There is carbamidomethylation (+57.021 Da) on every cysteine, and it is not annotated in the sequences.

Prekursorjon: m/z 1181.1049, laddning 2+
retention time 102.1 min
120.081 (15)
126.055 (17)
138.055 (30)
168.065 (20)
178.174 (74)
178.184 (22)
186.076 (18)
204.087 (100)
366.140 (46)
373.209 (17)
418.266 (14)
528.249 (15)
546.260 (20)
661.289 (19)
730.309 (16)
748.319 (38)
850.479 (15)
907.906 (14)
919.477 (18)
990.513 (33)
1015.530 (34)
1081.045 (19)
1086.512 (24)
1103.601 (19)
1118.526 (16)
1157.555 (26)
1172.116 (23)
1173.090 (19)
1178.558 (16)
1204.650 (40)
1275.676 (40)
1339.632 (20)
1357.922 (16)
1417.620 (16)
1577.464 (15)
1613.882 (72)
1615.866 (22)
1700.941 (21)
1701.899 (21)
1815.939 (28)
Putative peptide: SIDMVDSPQLATLADEVSASLAK, probability 90%
Mods: none | Molecular formula: C100H169N25O38S | Calculated monoisotopic mass: 2360.1781 Da | Precursor mass error: +7.3 ppm | Explained intensity: 41% | Bond coverage: 10 of 22 | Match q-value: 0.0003 | Observed mass: 2360.195 Da | Specificity: one end was not made by the enzyme | Order not fixed by the main ion series: S1-I2, D3-V5, P8-L10, D15-A19, S20-K23
Assignments:
120.081 (15) unassigned
126.055 (17) unassigned
138.055 (30) unassigned
168.065 (20) unassigned
178.174 (74) unassigned
178.184 (22) unassigned
186.076 (18) unassigned
204.087 (100) unassigned
366.140 (46) unassigned
373.209 (17) unassigned
418.266 (14) y4
528.249 (15) b5-H2O
546.260 (20) b5
661.289 (19) b6
730.309 (16) b7-H2O
748.319 (38) b7
850.479 (15) unassigned
907.906 (14) unassigned
919.477 (18) y9
990.513 (33) y10
1015.530 (34) unassigned
1081.045 (19) y21^2
1086.512 (24) b10
1103.601 (19) y11
1118.526 (16) unassigned
1157.555 (26) b11
1172.116 (23) unassigned
1173.090 (19) unassigned
1178.558 (16) unassigned
1204.650 (40) y12
1275.676 (40) y13
1339.632 (20) unassigned
1357.922 (16) unassigned
1417.620 (16) unassigned
1577.464 (15) unassigned
1613.882 (72) y16
1615.866 (22) unassigned
1700.941 (21) unassigned
1701.899 (21) unassigned
1815.939 (28) y18

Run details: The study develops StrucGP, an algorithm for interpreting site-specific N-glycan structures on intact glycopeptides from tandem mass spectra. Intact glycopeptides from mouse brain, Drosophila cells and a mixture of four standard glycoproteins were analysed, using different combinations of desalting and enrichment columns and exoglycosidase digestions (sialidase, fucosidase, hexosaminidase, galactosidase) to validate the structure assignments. Sample conditions: organism: Mus musculus; material: brain; treatment: sialidase. For digestion, trypsin was used. Mass spectrometer Orbitrap Fusion Lumos, fragmentation HCD.